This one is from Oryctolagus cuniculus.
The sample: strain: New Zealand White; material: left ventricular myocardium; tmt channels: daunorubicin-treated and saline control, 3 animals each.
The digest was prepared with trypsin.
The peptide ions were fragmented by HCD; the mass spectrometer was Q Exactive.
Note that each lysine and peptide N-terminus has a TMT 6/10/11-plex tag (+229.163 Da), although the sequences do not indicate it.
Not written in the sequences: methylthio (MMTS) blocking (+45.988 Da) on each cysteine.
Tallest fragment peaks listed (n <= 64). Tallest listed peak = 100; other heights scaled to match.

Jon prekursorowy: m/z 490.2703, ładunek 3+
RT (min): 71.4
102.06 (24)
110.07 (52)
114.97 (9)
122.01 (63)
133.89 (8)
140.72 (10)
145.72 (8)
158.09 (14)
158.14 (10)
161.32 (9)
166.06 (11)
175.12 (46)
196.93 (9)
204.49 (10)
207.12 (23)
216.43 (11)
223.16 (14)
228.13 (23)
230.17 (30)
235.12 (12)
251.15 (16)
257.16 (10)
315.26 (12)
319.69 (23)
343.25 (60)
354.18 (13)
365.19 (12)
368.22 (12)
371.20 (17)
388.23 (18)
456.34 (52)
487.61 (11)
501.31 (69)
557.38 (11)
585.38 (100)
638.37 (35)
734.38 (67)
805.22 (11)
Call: LLECPHLNVR
Confidence: 99%
Modified residues: only the fixed ones | Chemical formula: C61[13C]4H110N17[15N]O16S2 | Calculated monoisotopic mass: 1467.7893 Da | Precursor mass error: -0.2 ppm | Source protein: Importin 4 (IPO4, G1SIJ8) | Protein's organism: Oryctolagus cuniculus | Observed mass: 1467.789 Da | Stretches of unproven order: N8-V9
Ion assignments:
* 102.06 = imm(E)
* 110.07 = imm(H)
* 158.09 = y1-NH3
* 175.12 = y1
* 207.12 = internal PH-CO
* 223.16 = internal HL-CO
* 228.13 = internal LN
* 230.17 = cleaved tag
* 235.12 = internal PH
* 251.15 = internal HL
* 257.16 = y2-NH3
* 315.26 = a1
* 319.69 = y5(2+)
* 343.25 = b1
* 365.19 = internal HLN
* 368.22 = y6(2+)
* 371.20 = y3-NH3
* 388.23 = y3
* 456.34 = b2
* 501.31 = y4
* 557.38 = a3
* 585.38 = b3
* 638.37 = y5
* 734.38 = b4